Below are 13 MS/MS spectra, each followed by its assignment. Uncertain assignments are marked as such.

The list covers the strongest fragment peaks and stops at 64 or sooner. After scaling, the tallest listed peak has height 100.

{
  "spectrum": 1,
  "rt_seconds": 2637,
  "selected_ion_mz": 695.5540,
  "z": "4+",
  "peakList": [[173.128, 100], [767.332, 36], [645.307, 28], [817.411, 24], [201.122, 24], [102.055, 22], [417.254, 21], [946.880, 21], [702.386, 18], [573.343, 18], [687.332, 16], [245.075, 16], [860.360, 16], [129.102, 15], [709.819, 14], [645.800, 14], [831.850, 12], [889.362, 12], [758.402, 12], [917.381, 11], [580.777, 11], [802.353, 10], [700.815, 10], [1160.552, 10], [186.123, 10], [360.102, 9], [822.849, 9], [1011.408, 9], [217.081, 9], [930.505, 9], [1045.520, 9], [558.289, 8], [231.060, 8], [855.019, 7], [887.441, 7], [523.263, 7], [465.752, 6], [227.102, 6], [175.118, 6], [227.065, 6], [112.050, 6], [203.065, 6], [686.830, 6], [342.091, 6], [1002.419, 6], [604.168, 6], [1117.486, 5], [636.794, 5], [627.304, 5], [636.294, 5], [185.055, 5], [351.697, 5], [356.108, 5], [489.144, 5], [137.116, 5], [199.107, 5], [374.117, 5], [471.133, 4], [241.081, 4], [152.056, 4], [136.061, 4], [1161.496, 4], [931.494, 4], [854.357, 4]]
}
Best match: SLGKDGSLEDDEDEEDDLDEGVGGKR (secure)
Peak assignments: a2 173.128 | y14 2+ 767.332 | y8 817.411 | b2 201.122 | imm. E 102.055 | y4 417.254 | y17 2+ 946.880 | y7 702.386 | y6 573.343 | int. ED 245.075 | y24 3+ 860.360 | y13 2+ 709.819 | y15 2+ 831.850 | y16 2+ 889.362 | b8 758.402 | y11 2+ 580.777 | y13-H2O 2+ 700.815 | y11 1160.552 | int. GK 186.123 | int. EDD 360.102 | y15-H2O 2+ 822.849 | y18 2+ 1011.408 | int. ED-CO 217.081 | y9 930.505 | y10 1045.520 | b6 558.289 | int. DD 231.060 | b9 887.441 | y10 2+ 523.263 | y9 2+ 465.752 | y1 175.118 | int. ED-H2O 227.065 | int. DD-CO 203.065 | int. EDD-H2O 342.091 | b11 1117.486 | y12-H2O 2+ iso1 636.794 | b7-H2O 627.304 | y12-H2O 2+ 636.294 | y7 2+ 351.697 | int. EDE-H2O 356.108 | int. EDDE 489.144 | int. EDE 374.117

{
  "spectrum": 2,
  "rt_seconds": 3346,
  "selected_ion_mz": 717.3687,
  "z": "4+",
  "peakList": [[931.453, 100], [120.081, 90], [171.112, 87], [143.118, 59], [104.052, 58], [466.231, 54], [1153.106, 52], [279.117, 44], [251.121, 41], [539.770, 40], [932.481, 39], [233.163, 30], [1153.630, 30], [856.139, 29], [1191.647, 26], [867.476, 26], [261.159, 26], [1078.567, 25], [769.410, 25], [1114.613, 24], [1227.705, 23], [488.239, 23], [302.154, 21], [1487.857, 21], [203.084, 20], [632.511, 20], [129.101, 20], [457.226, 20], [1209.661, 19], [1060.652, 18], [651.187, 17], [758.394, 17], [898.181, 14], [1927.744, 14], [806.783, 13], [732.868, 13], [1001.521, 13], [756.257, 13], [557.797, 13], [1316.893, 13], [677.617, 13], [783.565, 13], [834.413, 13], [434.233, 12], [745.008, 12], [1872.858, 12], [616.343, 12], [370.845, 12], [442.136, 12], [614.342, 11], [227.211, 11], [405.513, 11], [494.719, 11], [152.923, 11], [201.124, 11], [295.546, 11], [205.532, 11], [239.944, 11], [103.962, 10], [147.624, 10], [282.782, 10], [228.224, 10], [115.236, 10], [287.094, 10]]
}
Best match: VAMFLTDSNNIKEVLLFPAM(+15.99)KPEDK (probable)
Peak assignments: y8 931.453 | imm. F 120.081 | b2 171.112 | a2 143.118 | imm. M 104.052 | y8 2+ 466.231 | y20 2+ 1153.106 | int. MF 279.117 | int. MF-CO 251.121 | y9 2+ 539.770 | int. FL-CO 233.163 | int. FL 261.159 | y4 488.239 | b3 302.154 | int. AM 203.084 | y1-H2O 129.101 | y8-H2O 2+ 457.226 | y13-NH3 2+ 758.394 | y17 2+ 1001.521 | y7 834.413 | y8-CH4SO 2+ 434.233

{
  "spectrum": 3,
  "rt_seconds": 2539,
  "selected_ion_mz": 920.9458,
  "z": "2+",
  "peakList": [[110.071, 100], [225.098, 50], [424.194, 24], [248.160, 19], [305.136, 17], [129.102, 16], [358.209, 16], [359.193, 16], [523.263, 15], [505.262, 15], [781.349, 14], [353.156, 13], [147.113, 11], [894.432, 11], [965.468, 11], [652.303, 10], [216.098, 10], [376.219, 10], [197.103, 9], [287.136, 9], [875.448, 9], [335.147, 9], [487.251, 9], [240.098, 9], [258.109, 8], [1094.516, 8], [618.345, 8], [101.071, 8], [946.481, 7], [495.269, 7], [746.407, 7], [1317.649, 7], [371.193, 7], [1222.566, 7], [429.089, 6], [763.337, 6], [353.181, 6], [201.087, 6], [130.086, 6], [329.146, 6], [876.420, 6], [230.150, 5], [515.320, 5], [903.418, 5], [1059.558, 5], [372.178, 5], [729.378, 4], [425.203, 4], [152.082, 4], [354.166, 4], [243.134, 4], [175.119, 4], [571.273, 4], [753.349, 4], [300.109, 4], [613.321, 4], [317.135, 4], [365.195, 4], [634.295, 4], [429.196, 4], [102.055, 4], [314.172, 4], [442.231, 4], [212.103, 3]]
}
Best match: HSQAVEELAEQLEQTK via the M+1 peak (probable)
Peak assignments: imm. H 110.071 | b2 225.098 | b4 424.194 | y2 248.160 | y1-H2O 129.102 | y3-H2O 358.209 | y3-NH3 359.193 | b5 523.263 | y4 505.262 | b7 781.349 | b3 353.156 | y1 147.113 | b8 894.432 | b9 965.468 | b6 652.303 | int. SQ 216.098 | y3 376.219 | a2 197.103 | int. SQA 287.136 | y7 875.448 | b3-H2O 335.147 | y4-H2O 487.251 | int. EQ-H2O 240.098 | int. EQ 258.109 | b10 1094.516 | y5 618.345 | imm. Q 101.071 | y8 946.481 | a5 495.269 | y6 746.407 | y11 1317.649 | int. EQL 371.193 | b11 1222.566 | b7-H2O 763.337 | int. EQL-H2O 353.181 | int. AE 201.087 | y1-NH3 130.086 | int. AEQ 329.146 | b8-H2O 876.420 | y2-H2O 230.150 | y9 1059.558 | int. EEL 372.178 | y6-NH3 729.378 | int. EEL-H2O 354.166 | int. EL 243.134 | a7 753.349 | b6-H2O 634.295 | int. AVEE 429.196 | imm. E 102.055 | int. ELA 314.172 | int. LAEQ 442.231

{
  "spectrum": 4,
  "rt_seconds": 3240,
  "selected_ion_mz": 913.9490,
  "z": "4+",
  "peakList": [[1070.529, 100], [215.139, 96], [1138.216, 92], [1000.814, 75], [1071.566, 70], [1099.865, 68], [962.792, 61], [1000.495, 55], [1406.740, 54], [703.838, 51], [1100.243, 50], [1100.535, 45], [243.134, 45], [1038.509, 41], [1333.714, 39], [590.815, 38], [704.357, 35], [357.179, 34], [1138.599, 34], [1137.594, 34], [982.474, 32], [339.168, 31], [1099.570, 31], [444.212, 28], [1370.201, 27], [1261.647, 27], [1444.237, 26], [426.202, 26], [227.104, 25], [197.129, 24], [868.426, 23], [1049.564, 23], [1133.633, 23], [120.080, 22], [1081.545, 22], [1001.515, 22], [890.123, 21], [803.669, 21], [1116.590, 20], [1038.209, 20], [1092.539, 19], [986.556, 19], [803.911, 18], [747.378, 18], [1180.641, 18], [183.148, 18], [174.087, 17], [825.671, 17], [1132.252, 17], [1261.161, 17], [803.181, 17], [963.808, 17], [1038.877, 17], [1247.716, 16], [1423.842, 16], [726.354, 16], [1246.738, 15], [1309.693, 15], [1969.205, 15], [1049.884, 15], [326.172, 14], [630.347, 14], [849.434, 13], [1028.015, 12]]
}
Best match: ELNSPILFAFSHLESSDGEAGRDPPAKDVM(+15.99)PGPR (uncertain)
Peak assignments: y30 3+ 1070.529 | a2 215.139 | y27 3+ 962.792 | y28 3+ 1000.495 | b2 243.134 | y11 2+ 590.815 | b3 357.179 | b3-H2O 339.168 | b4 444.212 | b4-H2O 426.202 | imm. F 120.080

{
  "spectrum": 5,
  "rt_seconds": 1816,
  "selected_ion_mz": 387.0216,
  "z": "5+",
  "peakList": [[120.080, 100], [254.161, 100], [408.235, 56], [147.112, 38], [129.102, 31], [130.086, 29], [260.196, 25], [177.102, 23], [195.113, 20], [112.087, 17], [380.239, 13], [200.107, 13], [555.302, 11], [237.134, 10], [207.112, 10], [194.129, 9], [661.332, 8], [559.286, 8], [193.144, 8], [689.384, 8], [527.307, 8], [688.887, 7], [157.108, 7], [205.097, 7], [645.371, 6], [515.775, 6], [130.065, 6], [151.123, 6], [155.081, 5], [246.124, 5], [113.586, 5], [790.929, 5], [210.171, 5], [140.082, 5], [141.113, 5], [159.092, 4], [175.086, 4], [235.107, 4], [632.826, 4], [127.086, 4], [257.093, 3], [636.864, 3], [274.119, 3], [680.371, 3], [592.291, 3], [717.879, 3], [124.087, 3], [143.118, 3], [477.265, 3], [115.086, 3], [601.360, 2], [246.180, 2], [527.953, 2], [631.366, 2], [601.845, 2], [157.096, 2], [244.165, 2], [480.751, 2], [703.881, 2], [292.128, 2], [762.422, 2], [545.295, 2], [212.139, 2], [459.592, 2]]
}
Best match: RPPGFSPFRSSRIGEIK (probable)
Peak assignments: imm. F 120.080 | b2 254.161 | b4 408.235 | y1 147.112 | y1-H2O 129.102 | y1-NH3 130.086 | y2 260.196 | int. GF-CO 177.102 | int. PP 195.113 | imm. R-NH3 112.087 | a4 380.239 | b5 555.302 | b2-NH3 237.134 | int. FS-CO 207.112 | y12 2+ iso1 689.384 | a5 527.307 | y12 2+ 688.887 | int. GF 205.097 | y11 2+ 645.371 | int. PG 155.081 | y14 2+ 790.929 | int. FS 235.107 | int. PG-CO 127.086 | int. GFS-H2O 274.119 | y12-NH3 2+ 680.371 | int. GFS 292.128 | y13 2+ 762.422 | y12 3+ 459.592

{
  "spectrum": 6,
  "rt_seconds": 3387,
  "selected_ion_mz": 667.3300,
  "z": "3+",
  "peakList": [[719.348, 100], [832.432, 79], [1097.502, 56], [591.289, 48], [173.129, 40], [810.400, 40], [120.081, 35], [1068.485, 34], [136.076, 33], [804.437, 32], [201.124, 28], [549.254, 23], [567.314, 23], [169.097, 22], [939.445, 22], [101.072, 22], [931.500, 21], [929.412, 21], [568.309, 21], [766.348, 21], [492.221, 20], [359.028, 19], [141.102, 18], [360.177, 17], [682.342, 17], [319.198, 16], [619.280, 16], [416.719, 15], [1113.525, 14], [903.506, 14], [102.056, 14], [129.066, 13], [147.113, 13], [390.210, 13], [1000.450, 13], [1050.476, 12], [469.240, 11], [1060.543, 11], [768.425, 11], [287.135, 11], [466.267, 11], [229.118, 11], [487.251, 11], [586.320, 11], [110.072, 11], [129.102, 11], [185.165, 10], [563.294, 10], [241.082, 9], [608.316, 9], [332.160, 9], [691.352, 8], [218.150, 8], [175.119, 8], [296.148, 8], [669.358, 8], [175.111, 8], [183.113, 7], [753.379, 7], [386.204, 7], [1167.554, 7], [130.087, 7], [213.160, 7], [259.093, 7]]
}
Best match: RDYGVQLVEEGADTFTAK via the M+1 peak (probable)
Peak assignments: b6 719.348 | b7 832.432 | b5 591.289 | y8 810.400 | imm. F 120.081 | y10 1068.485 | imm. Y 136.076 | a7 804.437 | y2-NH3 201.124 | y5 567.314 | y9 939.445 | imm. Q 101.072 | b8 931.500 | b4 492.221 | b6 2+ 360.177 | y6 682.342 | y3 319.198 | b7 2+ 416.719 | a8 903.506 | imm. E 102.056 | int. GA 129.066 | y1 147.113 | y10-H2O 1050.476 | b9 1060.543 | y4 466.267 | int. VE 229.118 | y1-H2O 129.102 | int. LV-CO 185.165 | a5 563.294 | int. EE-H2O 241.082 | a6 691.352 | y2 218.150 | b5 2+ 296.148 | y7 753.379 | y11 1167.554 | y1-NH3 130.087 | int. LV 213.160 | int. EE 259.093

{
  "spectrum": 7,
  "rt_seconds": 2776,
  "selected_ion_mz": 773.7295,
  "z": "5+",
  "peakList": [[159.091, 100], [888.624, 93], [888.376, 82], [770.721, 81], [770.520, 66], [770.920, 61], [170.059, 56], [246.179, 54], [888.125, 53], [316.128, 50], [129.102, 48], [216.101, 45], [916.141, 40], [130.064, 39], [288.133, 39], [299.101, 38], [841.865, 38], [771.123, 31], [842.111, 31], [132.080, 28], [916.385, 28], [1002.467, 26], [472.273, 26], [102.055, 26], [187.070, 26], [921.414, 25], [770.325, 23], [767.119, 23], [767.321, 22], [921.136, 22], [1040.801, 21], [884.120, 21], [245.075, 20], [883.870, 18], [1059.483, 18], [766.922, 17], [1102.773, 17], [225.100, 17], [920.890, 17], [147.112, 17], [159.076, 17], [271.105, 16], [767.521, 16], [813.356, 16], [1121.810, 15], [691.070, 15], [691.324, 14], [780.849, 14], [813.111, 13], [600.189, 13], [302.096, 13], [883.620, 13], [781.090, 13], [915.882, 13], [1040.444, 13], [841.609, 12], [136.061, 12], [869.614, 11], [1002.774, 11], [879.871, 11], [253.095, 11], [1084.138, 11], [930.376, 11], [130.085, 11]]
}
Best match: WEGEDEDEDVKDNWDDDDDEKKEEAEVKPEVK (uncertain)
Peak assignments: imm. W 159.091 | precursor-NH3 5+ iso2 770.721 | precursor-NH3 5+ iso1 770.520 | precursor-NH3 5+ iso3 770.920 | y2 246.179 | b2 316.128 | y1-H2O 129.102 | a2 288.133 | y4 472.273 | imm. E 102.055 | precursor-NH3 5+ 770.325 | y18 2+ 1059.483 | y1 147.112 | y28 3+ 1121.810 | y1-NH3 130.085

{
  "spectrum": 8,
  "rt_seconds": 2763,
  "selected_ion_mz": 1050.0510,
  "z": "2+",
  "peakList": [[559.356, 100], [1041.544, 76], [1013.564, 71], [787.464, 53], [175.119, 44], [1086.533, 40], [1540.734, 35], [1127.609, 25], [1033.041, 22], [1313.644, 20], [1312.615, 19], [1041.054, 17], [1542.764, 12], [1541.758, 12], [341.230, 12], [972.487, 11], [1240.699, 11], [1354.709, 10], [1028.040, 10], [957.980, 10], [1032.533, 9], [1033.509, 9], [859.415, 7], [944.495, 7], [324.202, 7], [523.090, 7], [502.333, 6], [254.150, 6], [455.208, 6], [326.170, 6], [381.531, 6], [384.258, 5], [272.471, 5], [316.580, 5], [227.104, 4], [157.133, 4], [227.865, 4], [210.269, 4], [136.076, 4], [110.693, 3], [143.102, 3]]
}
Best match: AIRESGMNLNPEVEGTLIR (secure)
Peak assignments: y5 559.356 | precursor-NH3 2+ 1041.544 | y9 1013.564 | y7 787.464 | y1 175.119 | b10 1086.533 | b14 1540.734 | y10 1127.609 | b12 1312.615 | precursor-H2O 2+ 1041.054 | y14 1542.764 | b3 341.230 | b9 972.487 | y11 1240.699 | y12 1354.709 | y17 2+ 957.980 | b8 859.415 | a9 944.495 | b3-NH3 324.202 | y4 502.333 | int. PEV 326.170 | y3-NH3 384.258 | int. PE 227.104 | a2 157.133

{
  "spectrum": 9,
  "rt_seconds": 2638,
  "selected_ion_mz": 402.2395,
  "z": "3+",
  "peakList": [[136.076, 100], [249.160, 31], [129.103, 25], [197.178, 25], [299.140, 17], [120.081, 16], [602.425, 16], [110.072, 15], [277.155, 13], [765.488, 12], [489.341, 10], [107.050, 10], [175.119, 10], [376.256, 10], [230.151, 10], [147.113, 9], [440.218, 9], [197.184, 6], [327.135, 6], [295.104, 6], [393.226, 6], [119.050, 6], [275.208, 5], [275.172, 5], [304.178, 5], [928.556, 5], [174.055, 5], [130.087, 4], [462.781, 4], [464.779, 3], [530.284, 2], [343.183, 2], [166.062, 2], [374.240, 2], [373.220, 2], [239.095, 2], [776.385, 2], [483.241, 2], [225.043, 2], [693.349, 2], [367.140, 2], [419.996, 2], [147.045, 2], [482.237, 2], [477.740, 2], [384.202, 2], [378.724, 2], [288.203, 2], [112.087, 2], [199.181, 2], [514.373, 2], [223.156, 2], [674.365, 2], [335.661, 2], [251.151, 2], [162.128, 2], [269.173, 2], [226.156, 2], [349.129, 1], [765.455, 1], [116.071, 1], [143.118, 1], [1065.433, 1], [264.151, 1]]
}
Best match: YIYYLITKK (secure)
Peak assignments: imm. Y 136.076 | a2 249.160 | y1-H2O 129.103 | int. YY-CO 299.140 | y5 602.425 | b2 277.155 | y6 765.488 | y4 489.341 | y3 376.256 | int. TK 230.151 | y1 147.113 | b3 440.218 | int. YY 327.135 | y2 275.208 | y7 928.556 | y1-NH3 130.087 | y7 2+ 464.779 | y6-H2O 2+ 374.240

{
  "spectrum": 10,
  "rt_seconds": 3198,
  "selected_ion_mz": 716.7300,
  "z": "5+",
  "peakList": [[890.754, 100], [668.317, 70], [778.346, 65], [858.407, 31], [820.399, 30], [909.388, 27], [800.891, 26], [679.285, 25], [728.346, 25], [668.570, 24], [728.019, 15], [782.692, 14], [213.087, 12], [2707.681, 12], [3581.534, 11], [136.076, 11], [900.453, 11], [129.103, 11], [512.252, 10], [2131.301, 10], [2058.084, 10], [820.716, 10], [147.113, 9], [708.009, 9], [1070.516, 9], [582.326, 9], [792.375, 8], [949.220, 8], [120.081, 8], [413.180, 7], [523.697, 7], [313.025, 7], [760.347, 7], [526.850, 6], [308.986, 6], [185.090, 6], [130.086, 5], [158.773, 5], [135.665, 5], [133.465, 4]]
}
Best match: EHPWEVMPDLYFYRDPEEIEKEEQAAAEK via the M+1 peak (probable)
Peak assignments: y22 3+ 890.754 | b6 778.346 | y15 2+ 858.407 | b7 909.388 | y14 2+ 800.891 | b5 679.285 | y7-H2O 728.346 | y18 3+ 728.019 | int. PD 213.087 | imm. Y 136.076 | y1-H2O 129.103 | int. PWEV 512.252 | y1 147.113 | y14-NH3 2+ 792.375 | imm. F 120.081 | int. PWE 413.180 | b6-H2O 760.347 | y1-NH3 130.086

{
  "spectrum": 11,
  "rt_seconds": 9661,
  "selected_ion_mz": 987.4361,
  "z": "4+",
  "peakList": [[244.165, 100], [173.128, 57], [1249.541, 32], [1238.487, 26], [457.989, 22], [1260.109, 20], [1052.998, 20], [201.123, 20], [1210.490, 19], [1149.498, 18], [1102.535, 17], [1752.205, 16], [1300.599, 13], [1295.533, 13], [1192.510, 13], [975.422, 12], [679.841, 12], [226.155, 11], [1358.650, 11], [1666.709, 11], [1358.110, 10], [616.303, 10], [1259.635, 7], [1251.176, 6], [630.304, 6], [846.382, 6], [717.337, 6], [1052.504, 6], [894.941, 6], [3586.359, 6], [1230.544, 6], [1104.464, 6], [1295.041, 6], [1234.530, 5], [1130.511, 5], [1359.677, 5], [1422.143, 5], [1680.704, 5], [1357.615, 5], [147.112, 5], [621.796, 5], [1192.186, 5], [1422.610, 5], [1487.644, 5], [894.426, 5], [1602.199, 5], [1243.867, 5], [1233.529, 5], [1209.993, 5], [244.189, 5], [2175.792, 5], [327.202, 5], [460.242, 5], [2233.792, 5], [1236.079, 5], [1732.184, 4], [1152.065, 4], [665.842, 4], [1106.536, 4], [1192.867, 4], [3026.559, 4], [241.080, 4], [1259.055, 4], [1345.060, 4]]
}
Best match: SLGDEGLNRGPYVLGPADREDEEEDEEEEEQTDPK (probable)
Peak assignments: y2 244.165 | a2 173.128 | y33 3+ 1249.541 | y21 2+ 1238.487 | b2 201.123 | y22 2+ iso1 1295.533 | y31 3+ iso1 1192.510 | y8 975.422 | b13 2+ 679.841 | y2-H2O 226.155 | b13 1358.650 | b25 2+ iso1 1358.110 | b12 2+ 630.304 | y7 846.382 | y6 717.337 | y32 3+ 1230.544 | y9 1104.464 | y22 2+ 1295.041 | y10 iso1 1234.530 | b26 2+ 1422.143 | b25 2+ 1357.615 | y1 147.112 | b12-NH3 2+ 621.796 | y31 3+ 1192.186 | y10 1233.529 | y20 2+ 1209.993 | y4 460.242 | b21 2+ 1106.536

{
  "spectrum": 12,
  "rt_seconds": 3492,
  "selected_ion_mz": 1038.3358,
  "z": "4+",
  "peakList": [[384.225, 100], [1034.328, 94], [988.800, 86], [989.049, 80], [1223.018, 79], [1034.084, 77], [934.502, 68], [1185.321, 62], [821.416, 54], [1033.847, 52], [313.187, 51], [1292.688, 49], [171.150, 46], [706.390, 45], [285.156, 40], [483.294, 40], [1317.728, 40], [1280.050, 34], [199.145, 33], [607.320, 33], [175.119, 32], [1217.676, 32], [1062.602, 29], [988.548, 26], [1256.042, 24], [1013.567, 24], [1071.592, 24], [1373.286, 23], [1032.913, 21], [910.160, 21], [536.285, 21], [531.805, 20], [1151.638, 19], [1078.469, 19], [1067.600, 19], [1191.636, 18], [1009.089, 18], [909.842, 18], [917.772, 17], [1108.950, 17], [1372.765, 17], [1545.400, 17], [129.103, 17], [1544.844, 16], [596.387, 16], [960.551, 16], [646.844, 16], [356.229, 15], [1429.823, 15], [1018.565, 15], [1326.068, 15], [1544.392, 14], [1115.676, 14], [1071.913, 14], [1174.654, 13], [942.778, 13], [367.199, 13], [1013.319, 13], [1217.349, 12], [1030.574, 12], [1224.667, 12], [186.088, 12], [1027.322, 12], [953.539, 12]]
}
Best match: VVNAVLTQIDQIKRHSNVVILTTSNITEKIDVAFVDR via the M+1 peak (probable)
Peak assignments: b4 384.225 | y35 4+ iso1 988.800 | y35 4+ iso2 989.049 | y32 3+ 1223.018 | y8 934.502 | y31 3+ 1185.321 | y7 821.416 | b3 313.187 | y11 1292.688 | a2 171.150 | y6 706.390 | int. VNA 285.156 | b5 483.294 | y35 3+ 1317.728 | b2 199.145 | y5 607.320 | y1 175.119 | y22 2+ 1217.676 | y9 1062.602 | y35 4+ 988.548 | y33 3+ 1256.042 | y36 4+ iso1 1013.567 | y27 3+ 1032.913 | y4 536.285 | y9 2+ 531.805 | y30 3+ 1151.638 | y19 2+ 1067.600 | y10 1191.636 | y24 3+ 909.842 | y29 3+ 1108.950 | b25 2+ 1372.765 | b6 596.387 | y11 2+ 646.844 | a4 356.229 | b4-NH3 367.199 | y36 4+ 1013.319 | int. NA 186.088

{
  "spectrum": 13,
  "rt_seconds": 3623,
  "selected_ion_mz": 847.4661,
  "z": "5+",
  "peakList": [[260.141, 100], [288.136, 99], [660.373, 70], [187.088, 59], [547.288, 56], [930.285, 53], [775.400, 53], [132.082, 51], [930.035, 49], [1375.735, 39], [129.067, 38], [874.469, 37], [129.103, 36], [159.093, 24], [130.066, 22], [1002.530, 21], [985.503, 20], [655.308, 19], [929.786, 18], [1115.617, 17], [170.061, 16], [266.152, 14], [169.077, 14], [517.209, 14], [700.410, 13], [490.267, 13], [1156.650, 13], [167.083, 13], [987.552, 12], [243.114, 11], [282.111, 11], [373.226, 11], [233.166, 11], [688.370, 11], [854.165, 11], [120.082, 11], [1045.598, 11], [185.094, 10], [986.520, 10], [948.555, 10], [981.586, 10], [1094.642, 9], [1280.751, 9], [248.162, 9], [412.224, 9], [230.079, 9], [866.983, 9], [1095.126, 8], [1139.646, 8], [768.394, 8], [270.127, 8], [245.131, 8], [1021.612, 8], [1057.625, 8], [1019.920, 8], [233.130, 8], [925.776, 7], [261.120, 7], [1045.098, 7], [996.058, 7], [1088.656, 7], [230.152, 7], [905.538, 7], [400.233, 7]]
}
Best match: TWNDPSVQQDIKFLPFKVVEKKTKPYIQVDIGGGQTK via the M+1 peak (probable)
Peak assignments: a2 260.141 | b2 288.136 | y7 660.373 | y6 547.288 | y8 775.400 | y13 1375.735 | y9 874.469 | y1-H2O 129.103 | imm. W 159.093 | y10 1002.530 | y10-NH3 985.503 | int. PSVQQD 655.308 | y11 1115.617 | b4 517.209 | int. PFKVVE 700.410 | y5 490.267 | int. PS-H2O 167.083 | int. PFK 373.226 | y13 2+ 688.370 | y23 3+ 854.165 | imm. F 120.082 | y19 2+ iso1 1045.598 | int. PS 185.094 | y23 2+ 1280.751 | y2 248.162 | int. PSVQ 412.224 | int. ND 230.079 | y16 2+ 866.983 | b2-H2O 270.127 | int. PF 245.131 | y19 2+ 1045.098 | y2-H2O 230.152

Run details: Sample species: Homo sapiens. Proteolytic enzyme: trypsin. Fragmented by HCD.